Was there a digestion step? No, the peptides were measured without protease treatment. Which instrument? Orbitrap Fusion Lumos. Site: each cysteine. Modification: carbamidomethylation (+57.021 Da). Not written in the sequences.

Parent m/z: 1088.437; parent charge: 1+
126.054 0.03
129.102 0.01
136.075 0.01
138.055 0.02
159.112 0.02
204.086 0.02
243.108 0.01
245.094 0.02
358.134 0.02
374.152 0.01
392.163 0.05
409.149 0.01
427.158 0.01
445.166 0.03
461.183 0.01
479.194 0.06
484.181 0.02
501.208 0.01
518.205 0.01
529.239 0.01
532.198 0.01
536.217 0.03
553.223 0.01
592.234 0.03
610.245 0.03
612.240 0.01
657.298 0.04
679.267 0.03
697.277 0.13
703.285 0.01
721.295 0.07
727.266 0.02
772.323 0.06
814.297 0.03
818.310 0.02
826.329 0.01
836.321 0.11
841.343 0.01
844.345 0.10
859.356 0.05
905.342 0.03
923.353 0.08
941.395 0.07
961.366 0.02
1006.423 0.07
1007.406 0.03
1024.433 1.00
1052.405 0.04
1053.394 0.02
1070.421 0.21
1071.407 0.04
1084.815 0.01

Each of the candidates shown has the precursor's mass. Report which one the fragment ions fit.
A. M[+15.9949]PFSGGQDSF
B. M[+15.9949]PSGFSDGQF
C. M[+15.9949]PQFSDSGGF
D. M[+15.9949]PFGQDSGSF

Chosen: A (M[+15.9949]PFSGGQDSF). Matched b and y ion counts: 12 for A, 6 for B, 4 for C and 7 for D.

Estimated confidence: secure, 99%
Ions assigned: 243.108 [internal GGQ] | 245.094 [b2] | 358.134 [internal GGQD] | 392.163 [b3] | 479.194 [b4] | 518.205 [b5-H2O] | 529.239 [b6-CH4SO] | 536.217 [b5] | 553.223 [y5] | 592.234 [y6-H2O] | 610.245 [y6] | 657.298 [b7-CH4SO] | 679.267 [y7-H2O] | 697.277 [y7] | 703.285 [b7-H2O] | 721.295 [b7] | 772.323 [b8-CH4SO] | 818.310 [b8-H2O] | 826.329 [y8-H2O] | 836.321 [b8] | 844.345 [y8] | 859.356 [b9-CH4SO] | 905.342 [b9-H2O] | 923.353 [b9] | 941.395 [y9] | 1024.433 [p-CH4SO] | 1070.421 [p-H2O] | 1071.407 [p-NH3]